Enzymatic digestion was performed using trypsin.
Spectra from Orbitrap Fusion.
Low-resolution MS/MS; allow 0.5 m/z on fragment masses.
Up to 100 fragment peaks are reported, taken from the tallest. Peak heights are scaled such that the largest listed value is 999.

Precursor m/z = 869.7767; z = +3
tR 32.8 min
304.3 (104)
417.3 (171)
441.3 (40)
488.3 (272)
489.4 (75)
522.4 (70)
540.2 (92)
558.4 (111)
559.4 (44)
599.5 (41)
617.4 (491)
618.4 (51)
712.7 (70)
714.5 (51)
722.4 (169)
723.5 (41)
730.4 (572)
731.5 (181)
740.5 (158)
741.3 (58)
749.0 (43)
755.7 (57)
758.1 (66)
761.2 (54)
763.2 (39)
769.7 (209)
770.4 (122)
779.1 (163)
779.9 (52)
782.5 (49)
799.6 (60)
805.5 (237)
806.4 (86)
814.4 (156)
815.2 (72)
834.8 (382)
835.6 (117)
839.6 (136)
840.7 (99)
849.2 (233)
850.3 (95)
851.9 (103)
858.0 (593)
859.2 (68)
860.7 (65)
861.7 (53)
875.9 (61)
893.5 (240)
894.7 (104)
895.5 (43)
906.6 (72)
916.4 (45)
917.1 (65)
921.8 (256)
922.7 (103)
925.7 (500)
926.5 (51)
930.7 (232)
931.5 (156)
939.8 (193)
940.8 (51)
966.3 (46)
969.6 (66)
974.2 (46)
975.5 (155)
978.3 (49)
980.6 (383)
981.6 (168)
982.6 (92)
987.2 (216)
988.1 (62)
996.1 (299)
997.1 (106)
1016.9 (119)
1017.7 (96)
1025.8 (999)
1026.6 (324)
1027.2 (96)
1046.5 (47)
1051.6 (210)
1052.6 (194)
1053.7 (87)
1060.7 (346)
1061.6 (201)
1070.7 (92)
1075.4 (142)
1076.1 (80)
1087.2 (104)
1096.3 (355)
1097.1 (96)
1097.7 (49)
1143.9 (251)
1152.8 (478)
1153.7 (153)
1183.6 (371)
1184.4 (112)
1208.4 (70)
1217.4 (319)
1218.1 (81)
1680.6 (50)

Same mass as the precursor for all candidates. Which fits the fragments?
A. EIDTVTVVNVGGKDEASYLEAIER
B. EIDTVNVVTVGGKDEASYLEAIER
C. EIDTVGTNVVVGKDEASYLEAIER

The answer is EIDTVTVVNVGGKDEASYLEAIER, option A.

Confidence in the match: secure, 99%
Annotation:
| m/z | ion |
|---|---|
| 1025.8 | y19(2+) |
| 858.0 | b17(2+) |
| 730.4 | y6 |
| 925.7 | y17(2+) |
| 617.4 | y5 |
| 1152.8 | b22(2+) |
| 980.6 | y8 |
| 1183.6 | y22(2+) |
| 1096.3 | b21(2+) |
| 1060.7 | b20(2+) |
| 1217.4 | b23(2+) |
| 996.1 | b19(2+) |
| 488.3 | y4 |
| 893.5 | y7 |
| 805.5 | b16-18(2+) |
| 849.2 | b17-18(2+) |
| 930.7 | b18-18(2+) |
| 987.2 | b19-18(2+) |
| 1051.6 | y9 |
| 769.7 | y14(2+) |
| 939.8 | b18(2+) |
| 731.5 | y6 iso1 |
| 417.3 | y3 |
| 981.6 | y8 iso1 |
| 779.1 | b15(2+) |
| 814.4 | b16(2+) |
| 975.5 | y18(2+) |
| 1075.4 | y20(2+) |
| 558.4 | b5 |
| 304.3 | y2 |
| 1087.2 | b21-18(2+) |
| 894.7 | y7 iso1 |
| 1070.7 | b10 |
| 489.4 | y4 iso1 |
| 712.7 | y12(2+) |
| 875.9 | y16(2+) |
| 714.5 | b14(2+) |
| 618.4 | y5 iso1 |
| 559.4 | b5 iso1 |
| 441.3 | b4-18 |